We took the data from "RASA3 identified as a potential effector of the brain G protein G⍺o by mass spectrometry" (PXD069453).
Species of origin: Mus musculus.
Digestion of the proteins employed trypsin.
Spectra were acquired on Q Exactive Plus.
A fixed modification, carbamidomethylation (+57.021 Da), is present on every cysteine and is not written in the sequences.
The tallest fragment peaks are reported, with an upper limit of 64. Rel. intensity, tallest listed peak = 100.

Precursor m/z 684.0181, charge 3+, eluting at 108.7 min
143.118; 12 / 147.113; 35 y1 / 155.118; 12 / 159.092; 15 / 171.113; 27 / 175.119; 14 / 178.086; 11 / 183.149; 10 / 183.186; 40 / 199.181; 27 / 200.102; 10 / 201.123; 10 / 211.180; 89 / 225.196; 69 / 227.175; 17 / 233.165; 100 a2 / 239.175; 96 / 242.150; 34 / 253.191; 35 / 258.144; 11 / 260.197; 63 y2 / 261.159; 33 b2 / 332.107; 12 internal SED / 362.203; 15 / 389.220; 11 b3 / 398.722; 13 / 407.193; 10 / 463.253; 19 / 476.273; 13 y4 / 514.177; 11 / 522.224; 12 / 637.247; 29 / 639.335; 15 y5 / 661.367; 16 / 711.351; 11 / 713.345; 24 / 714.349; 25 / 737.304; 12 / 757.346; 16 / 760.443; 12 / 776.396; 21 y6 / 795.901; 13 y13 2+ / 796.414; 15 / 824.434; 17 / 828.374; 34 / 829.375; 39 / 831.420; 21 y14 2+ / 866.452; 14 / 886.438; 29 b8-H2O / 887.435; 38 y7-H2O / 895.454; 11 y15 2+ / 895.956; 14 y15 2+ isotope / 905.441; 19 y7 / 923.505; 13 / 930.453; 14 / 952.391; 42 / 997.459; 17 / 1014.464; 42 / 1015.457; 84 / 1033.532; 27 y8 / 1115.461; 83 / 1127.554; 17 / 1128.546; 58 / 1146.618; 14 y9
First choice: FLQASEDLLKEHYTDLK
ID confidence: very high
Molecular formula: C93H144N22O30
Monoisotopic mass: 2049.0419 Da
Precursor mass error: -4.6 ppm
Intensity explained: 28%
Bonds covered: 11 of 16
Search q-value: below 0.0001